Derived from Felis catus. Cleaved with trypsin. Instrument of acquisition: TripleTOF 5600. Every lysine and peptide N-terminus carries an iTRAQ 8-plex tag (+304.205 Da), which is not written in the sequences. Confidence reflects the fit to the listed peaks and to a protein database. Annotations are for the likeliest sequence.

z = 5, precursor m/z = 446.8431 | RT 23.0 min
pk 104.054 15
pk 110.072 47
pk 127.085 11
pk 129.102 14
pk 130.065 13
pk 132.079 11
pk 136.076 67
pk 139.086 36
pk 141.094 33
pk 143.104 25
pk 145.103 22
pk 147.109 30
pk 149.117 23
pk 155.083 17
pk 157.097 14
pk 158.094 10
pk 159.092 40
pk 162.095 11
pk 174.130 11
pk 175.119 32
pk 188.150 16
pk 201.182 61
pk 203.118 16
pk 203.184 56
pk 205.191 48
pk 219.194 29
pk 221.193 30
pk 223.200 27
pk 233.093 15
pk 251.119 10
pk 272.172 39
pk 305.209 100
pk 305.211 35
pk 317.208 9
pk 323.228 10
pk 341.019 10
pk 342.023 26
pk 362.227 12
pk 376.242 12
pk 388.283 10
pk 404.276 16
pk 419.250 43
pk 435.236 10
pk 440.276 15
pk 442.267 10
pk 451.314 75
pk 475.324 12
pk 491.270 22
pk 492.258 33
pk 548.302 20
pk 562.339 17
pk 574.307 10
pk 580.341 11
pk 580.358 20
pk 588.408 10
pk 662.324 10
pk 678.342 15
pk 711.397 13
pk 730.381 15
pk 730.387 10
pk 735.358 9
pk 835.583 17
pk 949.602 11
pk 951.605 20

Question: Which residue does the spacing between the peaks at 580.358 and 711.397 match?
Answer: Subtraction gives 131.039, which matches the residue mass of methionine (M) (131.040).

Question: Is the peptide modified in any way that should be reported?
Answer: No, there is none to report.

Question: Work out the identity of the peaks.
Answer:
- y1, 451.314
- y2, 580.358
- y3, 711.397
- b1, 419.250
- b2, 548.302
- b3, 662.324
- y2-H2O, 562.339
- b6-NH3^2, 678.342
- imm(M), 104.054
- imm(Y), 136.076
- whole tag, 305.211

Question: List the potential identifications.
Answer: NENYDKFMEK 99%

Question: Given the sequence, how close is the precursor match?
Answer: m/z calculated: 446.8446. Resulting error: -3.4 ppm.

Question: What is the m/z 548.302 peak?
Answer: Ion: b2. m/z: 548.302. Corresponds to the first 2 residues (NE), charge 1+.

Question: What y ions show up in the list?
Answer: y1, y2 and y3.

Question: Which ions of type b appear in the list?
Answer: b1, b2 and b3.